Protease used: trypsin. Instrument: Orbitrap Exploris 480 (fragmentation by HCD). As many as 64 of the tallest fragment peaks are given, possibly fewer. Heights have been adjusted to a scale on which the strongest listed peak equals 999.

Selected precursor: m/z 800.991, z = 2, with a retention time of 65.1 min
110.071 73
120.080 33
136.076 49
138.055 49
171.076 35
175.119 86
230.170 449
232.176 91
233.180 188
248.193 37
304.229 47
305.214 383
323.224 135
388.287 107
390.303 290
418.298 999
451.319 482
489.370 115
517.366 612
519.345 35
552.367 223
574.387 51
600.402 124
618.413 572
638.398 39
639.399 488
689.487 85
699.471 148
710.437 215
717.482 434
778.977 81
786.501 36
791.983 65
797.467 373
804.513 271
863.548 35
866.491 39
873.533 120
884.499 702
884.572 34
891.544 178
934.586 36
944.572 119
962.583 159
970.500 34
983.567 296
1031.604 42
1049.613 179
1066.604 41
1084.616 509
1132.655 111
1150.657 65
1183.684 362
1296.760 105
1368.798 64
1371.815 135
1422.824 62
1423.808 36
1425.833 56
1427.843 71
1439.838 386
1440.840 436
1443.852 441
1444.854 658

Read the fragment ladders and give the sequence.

Precursor: m/z 800.991; charge: 2+; neutral mass: 1599.967 Da.

In the y series, reading runs from the C-terminus and begins at water plus a proton (19.018):
y1 451.319: +432.301 = K(+304.21)
y2 552.367: +101.048 = T
y3 639.399: +87.032 = S
y4 710.437: +71.038 = A
y5 797.467: +87.030 = S
y6 884.499: +87.032 = S
y7 983.567: +99.068 = V
y8 1084.616: +101.049 = T
y9 1183.684: +99.068 = V
From the last y ion to the intact peptide (MH+): 417.29 = L/I with the terminal +304.21

From the N-terminus, the b series, with one proton (1.007) as its origin:
b1 418.298: +417.291 = L/I with the terminal +304.21
b2 517.366: +99.068 = V
b3 618.413: +101.047 = T
b4 717.482: +99.069 = V
b5 804.513: +87.031 = S
b6 891.544: +87.031 = S
b7 962.583: +71.039 = A
b8 1049.613: +87.030 = S
b9 1150.657: +101.044 = T
From the final b ion to the whole peptide (MH+ minus water): 432.31 = K(+304.21)

Peptide: [TMTpro]-LVTVSSASTK[TMTpro] | calculated mass: 1599.969 Da. The ladders do not distinguish L from I.

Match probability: 99%
Interpreted peaks:
305.214  intact tag
390.303  a1
418.298  b1
451.319  y1
489.370  a2
517.366  b2
552.367  y2
600.402  b3-H2O
618.413  b3
639.399  y3
689.487  a4
699.471  b4-H2O
710.437  y4
717.482  b4
786.501  b5-H2O
791.983  parent-H2O++
797.467  y5
804.513  b5
863.548  a6
866.491  y6-H2O
873.533  b6-H2O
884.499  y6
891.544  b6
934.586  a7
944.572  b7-H2O
962.583  b7
983.567  y7
1031.604  b8-H2O
1049.613  b8
1066.604  y8-H2O
1084.616  y8
1132.655  b9-H2O
1150.657  b9
1183.684  y9